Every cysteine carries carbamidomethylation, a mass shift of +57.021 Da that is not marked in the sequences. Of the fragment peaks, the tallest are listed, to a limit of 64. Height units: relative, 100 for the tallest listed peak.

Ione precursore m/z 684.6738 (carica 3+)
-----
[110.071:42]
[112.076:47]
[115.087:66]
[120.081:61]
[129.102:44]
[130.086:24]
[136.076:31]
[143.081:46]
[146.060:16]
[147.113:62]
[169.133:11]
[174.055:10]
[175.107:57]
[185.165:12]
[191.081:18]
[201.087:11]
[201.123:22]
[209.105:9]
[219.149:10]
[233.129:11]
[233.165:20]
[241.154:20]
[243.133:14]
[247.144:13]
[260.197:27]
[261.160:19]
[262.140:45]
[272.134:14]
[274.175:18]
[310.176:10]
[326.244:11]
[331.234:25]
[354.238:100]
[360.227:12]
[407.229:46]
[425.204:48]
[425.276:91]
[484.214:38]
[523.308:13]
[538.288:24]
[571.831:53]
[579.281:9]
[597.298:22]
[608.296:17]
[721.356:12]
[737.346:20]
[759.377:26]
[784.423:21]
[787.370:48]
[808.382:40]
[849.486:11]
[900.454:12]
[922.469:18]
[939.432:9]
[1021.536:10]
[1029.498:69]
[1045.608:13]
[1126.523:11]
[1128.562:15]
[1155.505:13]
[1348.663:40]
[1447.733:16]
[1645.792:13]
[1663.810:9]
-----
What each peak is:
147.11 y1
262.14 y2
425.20 y3
538.29 y4
784.42 y6
143.08 b2
721.36 b7
939.43 b8
1155.51 b10
129.10 y1-H2O
130.09 y1-NH3
115.09 a2
360.23 int LVF
110.07 imm(H)
120.08 imm(F)
136.08 imm(Y)
Assignment: AAEQAHLW(diox)SELVFLYDK, very likely
Modified residues: dioxidation on W8
Formula: C95H138N22O29
Error: -0.2 ppm
Share of listed intensity explained: 32%
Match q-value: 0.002
Order taken from the database: E3-L7, S9-E10, V12-F13

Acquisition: Organisms in this study: Spodoptera frugiperda and Trichoplusia ni. Conditions of this sample: strain: Sf21; material: cells; extract: tryptic peptides, high pH reversed-phase prefractionated; method: MaxQuant Andromeda peak list, HCD FTMS. Cleavage enzyme: trypsin. Where isotope peaks gave a fragment's charge, it was converted to its singly charged m/z.